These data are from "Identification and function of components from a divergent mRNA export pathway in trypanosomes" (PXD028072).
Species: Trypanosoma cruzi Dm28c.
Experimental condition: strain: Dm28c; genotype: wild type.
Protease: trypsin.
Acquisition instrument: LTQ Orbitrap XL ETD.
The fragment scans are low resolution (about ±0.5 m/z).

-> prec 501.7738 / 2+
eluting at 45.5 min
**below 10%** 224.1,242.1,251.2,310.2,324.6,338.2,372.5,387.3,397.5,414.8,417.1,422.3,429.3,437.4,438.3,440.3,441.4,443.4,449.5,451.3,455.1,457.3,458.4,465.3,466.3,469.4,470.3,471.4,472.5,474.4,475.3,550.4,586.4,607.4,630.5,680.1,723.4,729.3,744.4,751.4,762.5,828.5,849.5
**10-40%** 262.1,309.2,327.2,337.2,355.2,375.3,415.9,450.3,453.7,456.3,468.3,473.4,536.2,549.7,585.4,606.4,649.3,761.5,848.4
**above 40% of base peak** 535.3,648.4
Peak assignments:
y2	262.1
y3	375.3
y4	535.3
y5	648.4
y6	761.5
y7	848.4
y8++	473.4
b3	242.1
b4	355.2
b5	468.3
b8	828.5
y6-NH3	744.4
y7-H2O++	415.9
b3-H2O	224.1
b4-H2O	337.2
b5-H2O	450.3
b7-H2O	723.4
a4	327.2
a5	440.3
b5-H2O isotope	451.3
y4 isotope	536.2
y5 isotope	649.3
y6 isotope	762.5
y7 isotope	849.5
Sequence: GPSIIC[Carbamidomethyl]LSR
How sure: 0.99
Mods: carbamidomethylation on C6
Elemental formula: C42H75N13O13S
Precursor mass error: +0.2 ppm
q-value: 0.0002
Species: Trypanosoma cruzi
Precursor neutral mass: 1001.533 Da